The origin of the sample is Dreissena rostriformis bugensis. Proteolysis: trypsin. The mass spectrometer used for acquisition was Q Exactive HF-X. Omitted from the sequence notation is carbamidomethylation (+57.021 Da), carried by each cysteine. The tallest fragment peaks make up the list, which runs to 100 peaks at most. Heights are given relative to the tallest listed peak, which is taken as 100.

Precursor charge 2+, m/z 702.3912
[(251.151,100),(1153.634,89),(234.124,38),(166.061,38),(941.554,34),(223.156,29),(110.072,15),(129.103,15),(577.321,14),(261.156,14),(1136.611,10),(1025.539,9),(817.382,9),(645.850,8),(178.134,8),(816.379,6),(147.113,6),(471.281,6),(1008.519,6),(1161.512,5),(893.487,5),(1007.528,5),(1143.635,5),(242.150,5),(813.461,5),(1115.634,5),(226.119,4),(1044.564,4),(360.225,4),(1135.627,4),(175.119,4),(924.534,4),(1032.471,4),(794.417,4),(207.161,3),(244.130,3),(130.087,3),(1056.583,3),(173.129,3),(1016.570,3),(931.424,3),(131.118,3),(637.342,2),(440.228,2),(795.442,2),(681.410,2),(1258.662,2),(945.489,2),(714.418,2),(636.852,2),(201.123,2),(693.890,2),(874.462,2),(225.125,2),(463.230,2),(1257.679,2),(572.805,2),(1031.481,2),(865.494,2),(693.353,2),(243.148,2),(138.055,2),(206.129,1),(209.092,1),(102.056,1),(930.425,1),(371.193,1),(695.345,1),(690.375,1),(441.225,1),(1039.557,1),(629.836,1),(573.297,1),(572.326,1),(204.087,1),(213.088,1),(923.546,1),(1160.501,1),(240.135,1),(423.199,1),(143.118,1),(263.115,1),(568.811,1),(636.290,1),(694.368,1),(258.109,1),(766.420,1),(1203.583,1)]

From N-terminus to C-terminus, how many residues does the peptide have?
Residues: 13.

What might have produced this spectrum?
LHPDARPSAVVNK (0.99)

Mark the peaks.
110.072 (Imm-H) | 129.103 (y1-H2O) | 130.087 (y1-NH3) | 147.113 (y1) | 213.088 (int(PD)) | 223.156 (a2) | 244.130 (y2-NH3) | 251.151 (b2) | 261.156 (y2) | 360.225 (y3) | 440.228 (int(PDAR)) | 463.230 (b4) | 471.281 (y9²⁺) | 568.811 (y11-NH3²⁺) | 572.326 (b11²⁺) | 577.321 (y11²⁺) | 636.852 (y12-H2O²⁺) | 637.342 (y12-NH3²⁺) | 645.850 (y12²⁺) | 690.375 (b6) | 714.418 (y7) | 874.462 (b8) | 923.546 (y9-H2O) | 924.534 (y9-NH3) | 941.554 (y9) | 945.489 (b9) | 1016.570 (a10) | 1039.557 (y10-NH3) | 1044.564 (b10) | 1056.583 (y10) | 1115.634 (a11) | 1135.627 (y11-H2O) | 1136.611 (y11-NH3) | 1143.635 (b11) | 1153.634 (y11) | 1257.679 (b12)

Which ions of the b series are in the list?
b2, b4, b6, b8, b9, b10, b11 and b12.

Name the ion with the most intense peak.
For m/z 251.151, the assignment is b2: the first 2 residues (LH), charge 1+.

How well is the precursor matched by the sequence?
Against the calculated m/z of 702.3913, the error is -0.2 ppm.